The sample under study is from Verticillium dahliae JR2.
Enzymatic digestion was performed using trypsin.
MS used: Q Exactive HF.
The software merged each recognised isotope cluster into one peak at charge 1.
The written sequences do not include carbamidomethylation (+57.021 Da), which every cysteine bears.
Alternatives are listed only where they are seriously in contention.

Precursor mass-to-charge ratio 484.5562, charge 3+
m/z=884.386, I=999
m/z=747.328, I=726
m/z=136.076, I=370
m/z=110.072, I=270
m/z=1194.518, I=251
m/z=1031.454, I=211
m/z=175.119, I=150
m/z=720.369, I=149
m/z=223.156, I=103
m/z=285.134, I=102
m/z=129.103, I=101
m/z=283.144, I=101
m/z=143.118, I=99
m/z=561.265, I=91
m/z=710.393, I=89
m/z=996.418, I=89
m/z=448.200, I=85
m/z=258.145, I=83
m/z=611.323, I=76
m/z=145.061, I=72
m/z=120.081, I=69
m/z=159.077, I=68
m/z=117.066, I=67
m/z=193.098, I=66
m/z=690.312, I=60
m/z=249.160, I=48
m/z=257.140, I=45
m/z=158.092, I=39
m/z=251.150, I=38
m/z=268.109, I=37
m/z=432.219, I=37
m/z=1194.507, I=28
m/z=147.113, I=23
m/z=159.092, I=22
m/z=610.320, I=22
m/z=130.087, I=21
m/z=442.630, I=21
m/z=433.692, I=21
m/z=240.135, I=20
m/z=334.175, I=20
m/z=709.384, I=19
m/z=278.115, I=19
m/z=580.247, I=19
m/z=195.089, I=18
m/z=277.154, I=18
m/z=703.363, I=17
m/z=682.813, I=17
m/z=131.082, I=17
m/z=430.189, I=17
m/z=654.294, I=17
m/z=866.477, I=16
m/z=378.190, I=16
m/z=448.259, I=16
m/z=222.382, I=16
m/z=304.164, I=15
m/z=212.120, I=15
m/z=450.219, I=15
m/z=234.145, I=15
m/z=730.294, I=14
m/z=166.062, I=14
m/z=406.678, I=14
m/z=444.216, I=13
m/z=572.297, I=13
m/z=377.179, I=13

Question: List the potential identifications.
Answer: {"SGIYFHGEEQER": "very high, 99%"}

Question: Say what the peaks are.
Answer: 175.12 y1, 304.16 y2, 432.22 y3, 561.27 y4, 690.31 y5, 747.33 y6, 884.39 y7, 1031.45 y8, 1194.52 y9, 682.81 y11^2, 145.06 b2, 258.15 b3, 158.09 y1-NH3, 730.29 y6-NH3, 433.69 y7-H2O^2, 240.14 b3-H2O, 117.07 a2, 195.09 internal HG, 249.16 internal IY-CO, 257.14 internal FH-CO, 277.15 internal IY, 285.13 internal FH, 334.18 internal GIY, 448.20 internal YFH, 110.07 Imm-H, 120.08 Imm-F, 136.08 Imm-Y